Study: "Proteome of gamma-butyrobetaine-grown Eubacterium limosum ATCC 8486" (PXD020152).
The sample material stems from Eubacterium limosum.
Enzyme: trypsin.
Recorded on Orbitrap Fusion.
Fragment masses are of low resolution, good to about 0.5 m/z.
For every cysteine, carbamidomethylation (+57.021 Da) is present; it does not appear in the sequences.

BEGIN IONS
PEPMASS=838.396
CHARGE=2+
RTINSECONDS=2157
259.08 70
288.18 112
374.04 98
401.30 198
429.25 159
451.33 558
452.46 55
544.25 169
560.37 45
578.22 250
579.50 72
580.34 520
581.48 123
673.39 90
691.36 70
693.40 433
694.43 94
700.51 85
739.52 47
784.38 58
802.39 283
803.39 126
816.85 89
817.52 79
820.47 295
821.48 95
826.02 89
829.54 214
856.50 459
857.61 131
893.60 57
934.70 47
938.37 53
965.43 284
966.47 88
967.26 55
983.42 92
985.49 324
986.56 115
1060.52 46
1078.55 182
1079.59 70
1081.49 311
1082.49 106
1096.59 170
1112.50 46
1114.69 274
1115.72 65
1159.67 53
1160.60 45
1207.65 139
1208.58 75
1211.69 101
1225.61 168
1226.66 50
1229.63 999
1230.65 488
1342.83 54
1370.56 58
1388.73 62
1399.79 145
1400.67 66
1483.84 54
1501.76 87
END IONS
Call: EFGIDEEYLEYLR
How sure: near certain
Competing matches: none
Mods: none
Chemical formula: C77H110N16O26
Calculated monoisotopic mass: 1674.7777 Da
Measured neutral mass: 1674.777 Da
Order taken from the database: E1-F2
Fragment ions: 1229.63 = y9 | 451.33 = y3 | 580.34 = y4 | 1230.65 = y9 isotope | 856.50 = y6 | 693.40 = y5 | 985.49 = y7 | 820.47 = b7 | 965.43 = b8-H2O | 802.39 = b7-H2O | 1114.69 = y8 | 829.54 = p-H2O 2+ | 1078.55 = b9-H2O | 1096.59 = b9 | 544.25 = b5-H2O | 1225.61 = b10 | 429.25 = b4-H2O | 1399.79 = y11 | 1207.65 = b10-H2O | 857.61 = y6 isotope | 803.39 = b7-H2O isotope | 581.48 = y4 isotope | 986.56 = y7 isotope | 288.18 = y2 | 1211.69 = y9-H2O | 821.48 = b7 isotope | 694.43 = y5 isotope | 983.42 = b8 | 673.39 = b6-H2O | 966.47 = b8-H2O isotope | 1501.76 = b12 | 700.51 = y11 2+ | 1208.58 = b10-H2O isotope | 691.36 = b6 | 1079.59 = b9-H2O isotope | 259.08 = b2-H2O | 1400.67 = y11 isotope | 1115.72 = y8 isotope | 1388.73 = b11 | 1370.56 = b11-H2O | 452.46 = y3 isotope | 1483.84 = b12-H2O | 1342.83 = y10 | 1226.66 = b10 isotope